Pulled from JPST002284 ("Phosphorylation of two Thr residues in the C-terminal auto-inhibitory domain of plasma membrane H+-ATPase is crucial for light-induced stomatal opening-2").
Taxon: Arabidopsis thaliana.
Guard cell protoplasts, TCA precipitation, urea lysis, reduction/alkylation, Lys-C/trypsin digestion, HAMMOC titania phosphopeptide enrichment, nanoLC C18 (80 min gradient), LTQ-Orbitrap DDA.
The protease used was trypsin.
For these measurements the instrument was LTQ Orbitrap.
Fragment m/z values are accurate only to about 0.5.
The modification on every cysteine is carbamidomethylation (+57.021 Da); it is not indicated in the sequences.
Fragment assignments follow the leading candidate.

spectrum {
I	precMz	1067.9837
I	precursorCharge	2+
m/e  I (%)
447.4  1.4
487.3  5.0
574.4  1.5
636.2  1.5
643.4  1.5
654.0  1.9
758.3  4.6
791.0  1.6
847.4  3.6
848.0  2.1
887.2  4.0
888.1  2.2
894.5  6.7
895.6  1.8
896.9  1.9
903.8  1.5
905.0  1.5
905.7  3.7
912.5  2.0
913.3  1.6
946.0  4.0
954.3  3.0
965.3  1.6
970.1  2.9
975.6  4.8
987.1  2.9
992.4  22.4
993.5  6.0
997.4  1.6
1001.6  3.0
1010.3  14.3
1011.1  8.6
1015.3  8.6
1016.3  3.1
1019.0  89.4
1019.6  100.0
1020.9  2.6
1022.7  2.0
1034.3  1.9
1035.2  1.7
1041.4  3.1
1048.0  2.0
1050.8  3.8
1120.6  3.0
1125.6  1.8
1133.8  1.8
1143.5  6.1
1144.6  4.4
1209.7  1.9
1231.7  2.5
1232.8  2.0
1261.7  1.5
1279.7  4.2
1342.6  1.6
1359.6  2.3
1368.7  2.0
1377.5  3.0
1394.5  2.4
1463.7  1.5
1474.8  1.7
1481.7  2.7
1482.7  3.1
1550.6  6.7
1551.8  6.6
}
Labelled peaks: 487.3 (y4); 992.4 (y8); 1120.6 (y9); 1377.5 (y11); 758.3 (b6); 887.2 (b7); 1015.3 (b8); 1143.5 (b9); 1481.7 (b12); 894.5 (y8-H3PO4); 1279.7 (y11-H3PO4); 1359.6 (y11-H2O); 1394.5 (y12-H3PO4); 847.4 (y14-H3PO4++); 1550.6 (b13-H3PO4); 946.0 (b16-H3PO4++); 1019.0 (p-H3PO4++); 888.1 (b7 iso1); 895.6 (y8-H3PO4 iso1); 993.5 (y8 iso1); 1016.3 (b8 iso1); 1144.6 (b9 iso1); 1482.7 (b12 iso1); 1551.8 (b13-H3PO4 iso1)
Candidates:
#1 VEDLWDEQKPQLS(+79.97)PNEK (very strong, 99%)
Modifications: phosphorylation on S13; Chemical formula: C90H140N23O35P; Calculated mass: 2133.9620 Da; Error: -4.3 ppm; Explained intensity: 51%; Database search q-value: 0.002; Neutral mass: 2133.953 Da